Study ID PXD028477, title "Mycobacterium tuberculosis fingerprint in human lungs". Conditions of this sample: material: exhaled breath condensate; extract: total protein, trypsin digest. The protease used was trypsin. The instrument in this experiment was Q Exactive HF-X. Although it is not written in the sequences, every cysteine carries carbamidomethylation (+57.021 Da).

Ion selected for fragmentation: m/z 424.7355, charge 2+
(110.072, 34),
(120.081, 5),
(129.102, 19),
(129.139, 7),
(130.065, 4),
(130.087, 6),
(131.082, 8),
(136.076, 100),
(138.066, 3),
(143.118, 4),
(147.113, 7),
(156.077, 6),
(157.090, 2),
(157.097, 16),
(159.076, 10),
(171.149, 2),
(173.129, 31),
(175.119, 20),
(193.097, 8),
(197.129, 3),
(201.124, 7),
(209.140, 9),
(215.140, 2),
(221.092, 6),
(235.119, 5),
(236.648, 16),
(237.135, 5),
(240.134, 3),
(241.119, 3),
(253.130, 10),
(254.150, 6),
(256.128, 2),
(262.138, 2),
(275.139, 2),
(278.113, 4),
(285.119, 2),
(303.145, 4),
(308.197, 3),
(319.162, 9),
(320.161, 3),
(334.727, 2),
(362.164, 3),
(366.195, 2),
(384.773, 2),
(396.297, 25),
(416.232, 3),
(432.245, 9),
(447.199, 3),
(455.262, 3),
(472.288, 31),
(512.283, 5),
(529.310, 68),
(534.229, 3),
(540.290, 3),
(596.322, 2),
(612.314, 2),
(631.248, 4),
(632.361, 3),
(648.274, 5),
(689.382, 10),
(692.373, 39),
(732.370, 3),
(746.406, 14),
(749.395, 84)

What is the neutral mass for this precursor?
M = (m/z − 1.00728) × 2 = 847.456 Da.

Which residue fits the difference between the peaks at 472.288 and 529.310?
Measured gap 57.022 versus residue mass 57.021: a match to glycine (G).

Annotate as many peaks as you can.
175.12 = y1 | 472.29 = y4 | 236.65 = y4++ | 529.31 = y5 | 692.37 = y6 | 749.40 = y7 | 157.10 = b2 | 320.16 = b3 | 455.26 = y4-NH3 | 512.28 = y5-NH3 | 732.37 = y7-NH3 | 366.20 = y7-H2O++ | 129.10 = a2 | 173.13 = int TV-CO | 193.10 = int GY-CO | 201.12 = int TV | 221.09 = int GY | 256.13 = int GPT | 278.11 = int GYG | 136.08 = immonium Y

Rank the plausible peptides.
VGYGPTVR
Chance of being right: 99%

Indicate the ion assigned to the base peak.
At m/z 136.076: immonium Y, corresponding to the immonium ion of tyrosine.

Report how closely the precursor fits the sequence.
Error +1.5 ppm vs. calculated m/z 424.7349.